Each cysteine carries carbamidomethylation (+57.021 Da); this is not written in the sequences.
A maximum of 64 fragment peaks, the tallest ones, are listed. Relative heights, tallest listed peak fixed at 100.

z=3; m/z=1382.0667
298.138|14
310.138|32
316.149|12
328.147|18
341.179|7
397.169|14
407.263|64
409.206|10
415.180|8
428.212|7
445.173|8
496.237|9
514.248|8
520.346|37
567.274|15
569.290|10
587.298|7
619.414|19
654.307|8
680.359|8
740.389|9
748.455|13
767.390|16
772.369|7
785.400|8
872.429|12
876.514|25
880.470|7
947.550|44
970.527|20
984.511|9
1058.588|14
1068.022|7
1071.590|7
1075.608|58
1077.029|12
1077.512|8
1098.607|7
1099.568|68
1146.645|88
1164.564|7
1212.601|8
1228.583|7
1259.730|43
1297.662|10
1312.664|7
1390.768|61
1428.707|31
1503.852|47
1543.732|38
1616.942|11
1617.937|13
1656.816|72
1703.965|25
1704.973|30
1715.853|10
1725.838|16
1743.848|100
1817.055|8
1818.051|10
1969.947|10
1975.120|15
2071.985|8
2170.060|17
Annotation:
1743.85 b16
1146.65 y10
1656.82 b15
1099.57 b10
407.26 y3
1390.77 y12
1075.61 y9
1503.85 y13
947.55 y8
1259.73 y11
1543.73 b14
520.35 y4
310.14 EPT-18 internal
1428.71 b13
1704.97 y15 M+1
1703.97 y15
876.51 y7
970.53 b9
619.41 y5
328.15 EPT internal
2170.06 b20
1725.84 b16-18
1975.12 y18
298.14 b3-18
1058.59 y9-17
748.46 y6
1617.94 y14 M+1
872.43 b16^2
316.15 b3
1077.03 b20-17^2
1616.94 y14
1297.66 b12
1969.95 b18
569.29 b6-18
1818.05 y16 M+1
1715.85 a16
1212.60 b23-17^2
445.17 PTMD internal
1817.06 y16
415.18 SPET internal
772.37 b14^2
1312.66 b25-17^2
428.21 AQEV internal
1164.56 b22^2
587.30 b6
Best candidate: DTVLSALNREPTMDISPETVGTLSLIMLAQAQEVIFLK (very strong, 99%)
Modified residues: none | Elemental formula: C183H307N45O59S2 | Theoretical neutral mass: 4143.1847 Da | Intensity explained: 87% | Bonds covered: 25 of 37 | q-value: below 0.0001 | Protein's organism: Sparus aurata | Observed mass: 4143.178 Da

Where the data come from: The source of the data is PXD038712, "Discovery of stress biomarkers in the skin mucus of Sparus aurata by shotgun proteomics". Organism of origin: Sparus aurata. The sample: material: skin mucus; treatment: hypoxia. Digestion was done with trypsin. Mass spectrometer used: Q Exactive.